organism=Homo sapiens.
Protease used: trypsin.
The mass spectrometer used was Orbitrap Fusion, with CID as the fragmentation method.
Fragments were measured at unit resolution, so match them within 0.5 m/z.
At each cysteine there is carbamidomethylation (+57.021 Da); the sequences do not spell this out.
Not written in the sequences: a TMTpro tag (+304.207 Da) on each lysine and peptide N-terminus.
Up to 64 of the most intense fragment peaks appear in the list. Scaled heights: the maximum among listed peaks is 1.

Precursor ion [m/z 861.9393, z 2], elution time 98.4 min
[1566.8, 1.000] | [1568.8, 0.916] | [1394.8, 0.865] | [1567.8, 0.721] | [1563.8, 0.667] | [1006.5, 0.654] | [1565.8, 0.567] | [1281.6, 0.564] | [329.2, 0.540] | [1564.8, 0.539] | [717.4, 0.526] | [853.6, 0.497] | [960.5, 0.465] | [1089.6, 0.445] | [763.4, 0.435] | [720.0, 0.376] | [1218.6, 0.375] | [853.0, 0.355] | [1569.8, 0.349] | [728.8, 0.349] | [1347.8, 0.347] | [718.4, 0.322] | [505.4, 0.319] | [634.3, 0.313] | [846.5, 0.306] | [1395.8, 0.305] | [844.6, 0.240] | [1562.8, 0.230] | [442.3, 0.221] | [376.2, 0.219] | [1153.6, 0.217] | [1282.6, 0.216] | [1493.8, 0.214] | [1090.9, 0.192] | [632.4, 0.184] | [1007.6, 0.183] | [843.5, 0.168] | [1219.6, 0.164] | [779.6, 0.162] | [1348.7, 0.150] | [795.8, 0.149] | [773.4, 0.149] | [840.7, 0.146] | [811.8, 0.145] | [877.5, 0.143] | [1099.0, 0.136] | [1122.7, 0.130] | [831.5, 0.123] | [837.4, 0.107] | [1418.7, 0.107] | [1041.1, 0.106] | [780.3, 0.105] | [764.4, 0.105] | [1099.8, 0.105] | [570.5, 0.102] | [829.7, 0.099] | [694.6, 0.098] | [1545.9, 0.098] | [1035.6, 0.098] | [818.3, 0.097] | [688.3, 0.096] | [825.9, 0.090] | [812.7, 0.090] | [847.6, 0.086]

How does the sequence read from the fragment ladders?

In neutral form, the 2+ precursor at m/z 861.9393 has a mass of 1721.864 Da.

Reading from the C-terminal end, the y series starts at water plus a proton (19.018):
y? 329.2: +310.2 = possibly F + Y, or M(+15.99) + Y
y? 442.3: +113.1 = L/I
y? 570.5: +128.2 = Q
y? 717.4: +146.9 = F
y? 846.5: +129.1 = E
y? 960.5: +114.0 = N
y? 1089.6: +129.1 = E
y? 1218.6: +129.0 = E
y? 1347.8: +129.2 = E
From: last y ion; to: whole peptide (MH+); difference: 375.1 = A with the terminal +304.21

Series: b; read from: N-terminus; start: a proton (1.007):
b1 376.2: +375.2 = A with the terminal +304.21
b2 505.4: +129.2 = E
b3 634.3: +128.9 = E
b4 763.4: +129.1 = E
b5 877.5: +114.1 = N
b6 1006.5: +129.0 = E
b7 1153.6: +147.1 = F
b8 1281.6: +128.0 = Q
b9 1394.8: +113.2 = L/I
Interval from the last b ion to the full peptide (MH+ less H2O): 310.1 = possibly F + Y, or M(+15.99) + Y

These steps get as far as AEEENEFQL(310.2 Da), leaving the gaps open. L = Leu or Ile.

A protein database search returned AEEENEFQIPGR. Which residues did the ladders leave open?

- PGR: calculated 310.175, observed 310.2
Calculated mass 1721.855 Da; observed 1721.864 Da.

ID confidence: very high, 99%
Assignments: [(329.2, "y3"), (442.3, "y4"), (570.5, "y5"), (717.4, "y6"), (846.5, "y7"), (960.5, "y8"), (1089.6, "y9"), (1218.6, "y10"), (1347.8, "y11"), (376.2, "b1"), (505.4, "b2"), (634.3, "b3"), (763.4, "b4"), (877.5, "b5"), (1006.5, "b6"), (1153.6, "b7"), (1281.6, "b8"), (1394.8, "b9"), (853.0, "prec-H2O++"), (718.4, "y6 isotope"), (764.4, "b4 isotope"), (847.6, "y7 isotope"), (1007.6, "b6 isotope"), (1219.6, "y10 isotope"), (1282.6, "b8 isotope"), (1348.7, "y11 isotope"), (1395.8, "b9 isotope")]